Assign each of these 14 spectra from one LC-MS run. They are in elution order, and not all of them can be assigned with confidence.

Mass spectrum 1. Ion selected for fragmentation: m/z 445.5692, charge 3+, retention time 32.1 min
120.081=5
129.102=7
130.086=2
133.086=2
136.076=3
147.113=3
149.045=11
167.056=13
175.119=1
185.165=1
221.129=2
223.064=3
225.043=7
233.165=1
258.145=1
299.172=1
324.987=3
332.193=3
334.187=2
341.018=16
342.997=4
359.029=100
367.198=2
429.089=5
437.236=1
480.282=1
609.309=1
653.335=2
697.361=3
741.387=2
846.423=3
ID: PVHLTC[Carbamidomethyl]FIGYK
ID confidence: 90%
Runners-up: none in contention
Formula: C63H95N15O15S
Error: +0.4 ppm
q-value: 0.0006
Neutral mass: 1333.686 Da
Labelled peaks: 147.11 y1; 367.20 y3; 480.28 y4; 334.19 b3; 129.10 y1-H2O; 130.09 y1-NH3; 120.08 imm. F; 136.08 imm. Y

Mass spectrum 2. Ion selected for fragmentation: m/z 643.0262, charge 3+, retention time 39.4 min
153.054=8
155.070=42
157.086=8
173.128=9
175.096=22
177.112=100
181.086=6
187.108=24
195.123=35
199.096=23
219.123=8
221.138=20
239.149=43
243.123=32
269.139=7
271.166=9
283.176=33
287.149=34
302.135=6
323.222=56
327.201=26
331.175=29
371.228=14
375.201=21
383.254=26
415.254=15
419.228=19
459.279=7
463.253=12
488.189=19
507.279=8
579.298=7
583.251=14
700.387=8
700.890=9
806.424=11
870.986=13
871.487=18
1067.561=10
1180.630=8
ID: KGVYILAATNRPDIIDPA
ID confidence: 70%
Runners-up: none in contention
Neutral mass: 1926.057 Da
Labelled peaks: 187.11 y2; 302.14 y3; 871.49 y16^2+; 459.28 b9^2+; 700.39 b13^2+; 870.99 b16^2+; 700.89 b13^2+ isotope

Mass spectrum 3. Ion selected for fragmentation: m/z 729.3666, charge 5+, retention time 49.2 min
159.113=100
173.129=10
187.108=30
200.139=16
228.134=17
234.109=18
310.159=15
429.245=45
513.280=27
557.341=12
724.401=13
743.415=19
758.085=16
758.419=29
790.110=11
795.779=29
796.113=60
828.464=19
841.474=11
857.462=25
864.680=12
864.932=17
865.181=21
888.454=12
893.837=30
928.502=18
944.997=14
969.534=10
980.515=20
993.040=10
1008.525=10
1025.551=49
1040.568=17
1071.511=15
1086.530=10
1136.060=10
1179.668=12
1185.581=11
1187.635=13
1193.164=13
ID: SVEETLRLVQAFQYTDKYGEVC[Carbamidomethyl]PANWKPGQK picked at isotope +1
ID confidence: 85%
Runners-up: none in contention
Formula: C163H249N43O50S
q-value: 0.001
Neutral mass: 3641.797 Da (M+1 peak)
Labelled peaks: 429.25 y4; 557.34 y5; 743.42 y6; 857.46 y7; 1025.55 y9; 513.28 y9^2+; 1185.58 y10; 187.11 b2; 928.50 b8; 1008.53 y9-NH3; 159.11 a2; 200.14 internal VQ-CO; 228.13 internal VQ

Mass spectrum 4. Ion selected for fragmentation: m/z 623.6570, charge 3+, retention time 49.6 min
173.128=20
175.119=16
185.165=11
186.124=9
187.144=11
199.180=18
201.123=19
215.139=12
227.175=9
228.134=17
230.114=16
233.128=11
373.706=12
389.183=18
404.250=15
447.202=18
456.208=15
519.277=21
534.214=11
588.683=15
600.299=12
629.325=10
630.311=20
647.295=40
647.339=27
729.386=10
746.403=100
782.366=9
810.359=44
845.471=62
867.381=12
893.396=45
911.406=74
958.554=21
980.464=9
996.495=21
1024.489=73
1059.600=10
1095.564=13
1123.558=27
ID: C[Pyro-carbamidomethyl]SRFLYTLVVQDKEK
ID confidence: 70%
Runners-up: none in contention
Neutral mass: 1867.949 Da
Labelled peaks: 404.25 y3; 519.28 y4; 647.34 y5; 746.40 y6; 373.71 y6^2+; 845.47 y7; 958.55 y8; 1059.60 y9; 534.21 b4; 647.30 b5; 810.36 b6; 911.41 b7; 456.21 b7^2+; 1024.49 b8; 1123.56 b9; 629.33 y5-H2O; 630.31 y5-NH3; 893.40 b7-H2O; 447.20 b7-H2O^2+; 782.37 a6; 996.50 a8; 1095.56 a9; 187.14 internal TL-CO; 215.14 internal TL; 228.13 internal VQ

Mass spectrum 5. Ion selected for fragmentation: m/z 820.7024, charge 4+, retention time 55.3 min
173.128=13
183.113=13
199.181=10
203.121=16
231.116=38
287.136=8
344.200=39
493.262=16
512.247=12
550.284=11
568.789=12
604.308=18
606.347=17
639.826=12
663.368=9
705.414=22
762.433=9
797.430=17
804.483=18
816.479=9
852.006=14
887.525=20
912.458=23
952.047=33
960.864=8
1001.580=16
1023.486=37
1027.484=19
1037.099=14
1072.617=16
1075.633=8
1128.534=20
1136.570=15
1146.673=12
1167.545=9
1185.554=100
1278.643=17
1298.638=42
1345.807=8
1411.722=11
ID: GAGTIDASHAAAIAAVEAATK[Carbamidomethyl]AKASAIVVITTSGK
ID confidence: 65%
Runners-up: GAGTIDASHAAAIAAVEAATKAK[Carbamidomethyl]ASAIVVITTSGK 5%
Neutral mass: 3278.780 Da
Labelled peaks (top candidate): 493.26 y5; 606.35 y6; 705.41 y7; 804.48 y8; 1075.63 y11; 1146.67 y12; 1345.81 y14; 852.01 y17^2+; 887.53 y18^2+; 952.05 y19^2+; 1001.58 y20^2+; 1037.10 y21^2+; 1072.62 y22^2+; 960.86 y30^3+; 287.14 b4; 1023.49 b12; 512.25 b12^2+; 1136.57 b13; 568.79 b13^2+; 604.31 b14^2+; 1278.64 b15; 639.83 b15^2+

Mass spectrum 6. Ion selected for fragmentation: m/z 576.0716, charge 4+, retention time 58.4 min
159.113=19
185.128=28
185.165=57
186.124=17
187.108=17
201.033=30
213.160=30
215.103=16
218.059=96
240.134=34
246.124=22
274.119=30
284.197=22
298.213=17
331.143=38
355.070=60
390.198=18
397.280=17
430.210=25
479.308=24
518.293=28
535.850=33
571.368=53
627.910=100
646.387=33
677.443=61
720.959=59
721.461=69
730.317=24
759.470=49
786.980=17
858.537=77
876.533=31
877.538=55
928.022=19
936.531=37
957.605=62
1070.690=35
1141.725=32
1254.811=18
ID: GC[Carbamidomethyl]IVDANMSVLALVVLKKGEK[Carbamidomethyl]
ID confidence: 60%
Runners-up: GC[Carbamidomethyl]IVDANMSVLALVVLKKGE[Carbamidomethyl]K 10%
Neutral mass: 2300.257 Da
Labelled peaks (top candidate): 390.20 y3; 518.29 y4; 646.39 y5; 759.47 y6; 858.54 y7; 957.61 y8; 479.31 y8^2+; 1070.69 y9; 535.85 y9^2+; 1141.73 y10; 571.37 y10^2+; 1254.81 y11; 627.91 y11^2+; 677.44 y12^2+; 720.96 y13^2+; 936.53 y17^2+; 218.06 b2; 331.14 b3; 430.21 b4; 730.32 b7; 186.12 y1-H2O; 187.11 y1-NH3; 928.02 y17-NH3^2+; 185.13 internal LA; 185.17 internal IV-CO; 213.16 internal IV; 215.10 internal VD; 274.12 internal C[Carbamidomethyl]I; 284.20 internal VLA; 298.21 internal LAL; 397.28 internal VLAL; 721.46 y13^2+ isotope

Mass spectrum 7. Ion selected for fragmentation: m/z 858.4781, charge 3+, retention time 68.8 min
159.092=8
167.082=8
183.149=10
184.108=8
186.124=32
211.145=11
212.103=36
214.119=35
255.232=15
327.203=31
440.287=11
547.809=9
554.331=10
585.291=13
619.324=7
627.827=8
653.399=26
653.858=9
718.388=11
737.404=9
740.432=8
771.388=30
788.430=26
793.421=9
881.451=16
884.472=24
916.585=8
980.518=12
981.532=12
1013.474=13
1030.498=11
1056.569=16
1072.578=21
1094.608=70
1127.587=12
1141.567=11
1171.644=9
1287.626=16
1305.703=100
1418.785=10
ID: [Carbamidomethyl]-GVIINVSSTAGVIPNPLLSVYSSTK
ID confidence: 75%
Runners-up: none in contention
Neutral mass: 2572.412 Da
Labelled peaks: 585.29 y5; 771.39 y7; 884.47 y8; 1094.61 y10; 547.81 y10^2+; 1305.70 y12; 1418.79 y13; 214.12 b2; 327.20 b3; 440.29 b4; 554.33 b5; 653.40 b6; 740.43 b7; 1056.57 b11; 1171.64 y23-H2O^2+; 981.53 b10-H2O; 186.12 a2; 183.15 internal IP-CO; 184.11 internal PN-CO; 211.15 internal IP; 212.10 internal PN

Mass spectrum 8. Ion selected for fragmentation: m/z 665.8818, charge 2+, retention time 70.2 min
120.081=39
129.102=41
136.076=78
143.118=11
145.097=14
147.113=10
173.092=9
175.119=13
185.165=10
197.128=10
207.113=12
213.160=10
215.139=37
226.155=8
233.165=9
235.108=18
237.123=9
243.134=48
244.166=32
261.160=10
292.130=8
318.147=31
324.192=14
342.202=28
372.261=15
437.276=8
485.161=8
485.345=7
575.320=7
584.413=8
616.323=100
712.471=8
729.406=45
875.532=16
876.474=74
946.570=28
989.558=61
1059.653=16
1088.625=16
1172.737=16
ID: ELVLFLPALC[Carbamidomethyl]R
ID confidence: 99%
Runners-up: none in contention
Formula: C62H103N15O15S
Error: +0.9 ppm
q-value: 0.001
Neutral mass: 1329.749 Da
Peptide ends: one end was not made by the enzyme
Labelled peaks: 175.12 y1; 616.32 y5; 729.41 y6; 876.47 y7; 989.56 y8; 1088.63 y9; 243.13 b2; 342.20 b3; 324.19 b3-H2O; 437.28 b4-H2O; 215.14 a2; 185.17 internal LV-CO; 213.16 internal LV; 233.17 internal LF-CO; 261.16 internal LF; 120.08 imm. F

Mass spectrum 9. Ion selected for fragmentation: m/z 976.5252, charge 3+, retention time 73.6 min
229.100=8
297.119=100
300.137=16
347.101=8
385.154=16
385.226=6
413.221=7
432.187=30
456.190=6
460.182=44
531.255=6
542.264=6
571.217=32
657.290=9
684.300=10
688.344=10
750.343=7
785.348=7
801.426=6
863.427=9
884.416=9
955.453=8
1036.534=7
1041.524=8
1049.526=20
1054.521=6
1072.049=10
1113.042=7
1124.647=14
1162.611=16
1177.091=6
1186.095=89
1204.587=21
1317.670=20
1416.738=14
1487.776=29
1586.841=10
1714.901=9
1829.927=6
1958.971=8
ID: IVIAEMQHITYNEFLPIIIGPQQMK picked at isotope +1
ID confidence: 60%
Runners-up: none in contention
Neutral mass: 2926.554 Da (M+1 peak)
Labelled peaks: 688.34 y6; 801.43 y7; 1124.65 y10

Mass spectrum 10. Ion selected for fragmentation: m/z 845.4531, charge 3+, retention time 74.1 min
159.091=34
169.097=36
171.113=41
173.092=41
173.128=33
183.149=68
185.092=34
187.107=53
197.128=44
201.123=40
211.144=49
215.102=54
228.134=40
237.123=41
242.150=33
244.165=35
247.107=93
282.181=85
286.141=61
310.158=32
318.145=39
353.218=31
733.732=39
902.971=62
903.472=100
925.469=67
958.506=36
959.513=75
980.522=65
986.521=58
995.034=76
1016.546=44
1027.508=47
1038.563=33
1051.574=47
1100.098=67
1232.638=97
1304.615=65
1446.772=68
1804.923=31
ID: YTAPLAIGMAVTLGHLGTIRYTGAS
ID confidence: 90%
Runners-up: none in contention
Formula: C114H184N30O33S
Error: +0.5 ppm
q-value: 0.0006
Neutral mass: 2533.337 Da
Peptide ends: one end was not made by the enzyme
Labelled peaks: 925.47 y9; 1038.56 y10; 1232.64 y12; 1446.77 y14; 1804.92 y18; 902.97 y18^2+; 959.51 y19^2+; 995.03 y20^2+; 1051.57 y21^2+; 1100.10 y22^2+; 733.73 y22^3+; 986.52 y20-NH3^2+; 247.11 b2-H2O; 318.15 b3-H2O; 237.12 a2; 169.10 internal AP; 171.11 internal IG; 173.09 internal TA; 173.13 internal VT-CO; 183.15 internal PL-CO; 201.12 internal VT; 211.14 internal PL; 242.15 internal AIG; 282.18 internal APL; 353.22 internal APLA; 903.47 y18^2+ isotope

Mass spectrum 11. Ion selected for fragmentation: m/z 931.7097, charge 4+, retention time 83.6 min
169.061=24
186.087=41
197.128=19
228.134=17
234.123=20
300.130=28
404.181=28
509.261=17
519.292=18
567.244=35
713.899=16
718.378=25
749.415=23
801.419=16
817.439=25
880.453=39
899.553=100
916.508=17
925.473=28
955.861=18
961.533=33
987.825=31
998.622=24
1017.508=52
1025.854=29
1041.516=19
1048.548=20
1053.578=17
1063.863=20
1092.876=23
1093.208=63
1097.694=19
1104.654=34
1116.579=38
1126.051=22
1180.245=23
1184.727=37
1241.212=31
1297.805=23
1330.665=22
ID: GQNFSDLGMLVQTVREDESSLSNVVHYLNNGTAK picked at isotope +1
ID confidence: 90%
Runners-up: none in contention
Formula: C158H252N46O56S
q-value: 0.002
Neutral mass: 3722.810 Da (M+1 peak)
Labelled peaks: 880.45 y8; 1017.51 y9; 509.26 y9^2+; 1116.58 y10; 1330.67 y24^2+; 987.83 y27^3+; 1063.86 y29^3+; 1092.88 y30^3+; 186.09 b2; 300.13 b3; 169.06 b2-NH3; 1093.21 y30^3+ isotope

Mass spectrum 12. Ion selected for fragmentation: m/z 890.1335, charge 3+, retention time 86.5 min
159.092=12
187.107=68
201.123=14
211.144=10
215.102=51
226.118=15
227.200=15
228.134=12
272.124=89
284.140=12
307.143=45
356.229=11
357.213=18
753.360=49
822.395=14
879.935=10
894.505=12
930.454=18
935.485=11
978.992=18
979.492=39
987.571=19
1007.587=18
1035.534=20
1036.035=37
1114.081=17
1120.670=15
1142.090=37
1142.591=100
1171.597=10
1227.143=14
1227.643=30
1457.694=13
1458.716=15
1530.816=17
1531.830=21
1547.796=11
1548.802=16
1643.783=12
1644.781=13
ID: DVGIGGVISLLWFQRC[Carbamidomethyl]LPSYVC[Carbamidomethyl]K picked at isotope +1
ID confidence: 90%
Runners-up: none in contention
Formula: C122H191N31O32S2
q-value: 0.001
Neutral mass: 2667.379 Da (M+1 peak)
Labelled peaks: 307.14 y2; 753.36 y6; 1457.69 y11; 1643.78 y12; 822.40 y12^2+; 935.49 y14^2+; 978.99 y15^2+; 1035.53 y16^2+; 1142.09 y19^2+; 1227.14 y21^2+; 215.10 b2; 272.12 b3; 187.11 a2; 201.12 internal IS; 211.14 internal LP; 228.13 internal GIG; 357.21 internal GVIS; 159.09 imm. W; 979.49 y15^2+ isotope; 1036.04 y16^2+ isotope; 1142.59 y19^2+ isotope; 1227.64 y21^2+ isotope; 1644.78 y12 isotope

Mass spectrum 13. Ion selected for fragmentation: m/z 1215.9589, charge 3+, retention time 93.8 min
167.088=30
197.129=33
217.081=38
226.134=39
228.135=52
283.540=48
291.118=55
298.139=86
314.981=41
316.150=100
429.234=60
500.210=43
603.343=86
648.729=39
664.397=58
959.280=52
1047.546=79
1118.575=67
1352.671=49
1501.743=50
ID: DSLINIAKTSMSSKIIGADAEFFSAMVVDAAQSVK picked at isotope +1
ID confidence: 60%
Runners-up: none in contention
Neutral mass: 3644.855 Da (M+1 peak)
Labelled peaks: 603.34 y6; 1047.55 y10; 1118.58 y11; 1352.67 y13; 316.15 b3; 429.23 b4; 298.14 b3-H2O; 228.14 internal IN

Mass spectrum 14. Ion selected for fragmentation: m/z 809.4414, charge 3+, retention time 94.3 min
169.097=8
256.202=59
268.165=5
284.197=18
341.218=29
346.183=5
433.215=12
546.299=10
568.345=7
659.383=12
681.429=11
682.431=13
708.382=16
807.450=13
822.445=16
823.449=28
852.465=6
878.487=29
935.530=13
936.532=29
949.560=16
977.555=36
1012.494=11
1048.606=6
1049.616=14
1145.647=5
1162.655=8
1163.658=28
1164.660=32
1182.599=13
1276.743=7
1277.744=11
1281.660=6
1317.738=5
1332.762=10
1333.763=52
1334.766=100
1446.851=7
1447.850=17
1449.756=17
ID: [Carbamidomethyl]-RLSFFVAVPAVGLC[Carbamidomethyl]MLNAYLK
ID confidence: 30%
Runners-up: none in contention
Neutral mass: 2425.302 Da
Labelled peaks: 852.47 y7; 1012.49 y8; 1182.60 y10; 1281.66 y11; 1449.76 y13; 708.38 b5; 807.45 b6; 878.49 b7; 977.56 b8; 1145.65 b10; 346.18 b5-NH3^2+; 949.56 a8; 268.17 internal AVP; 341.22 internal AVGL

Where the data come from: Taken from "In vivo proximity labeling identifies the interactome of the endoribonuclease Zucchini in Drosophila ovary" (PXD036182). The material is from Drosophila melanogaster. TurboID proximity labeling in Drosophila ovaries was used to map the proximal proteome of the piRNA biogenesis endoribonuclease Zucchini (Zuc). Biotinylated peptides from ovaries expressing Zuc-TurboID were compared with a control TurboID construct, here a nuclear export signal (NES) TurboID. Experimental condition: material: ovary; genotype: transgenic Zucchini-TurboID; treatment: bait: Zucchini-TurboID; extract: streptavidin-enriched biotinylated peptides. Digested with trypsin. Peptides were fragmented with HCD and the spectra were recorded on Orbitrap Eclipse.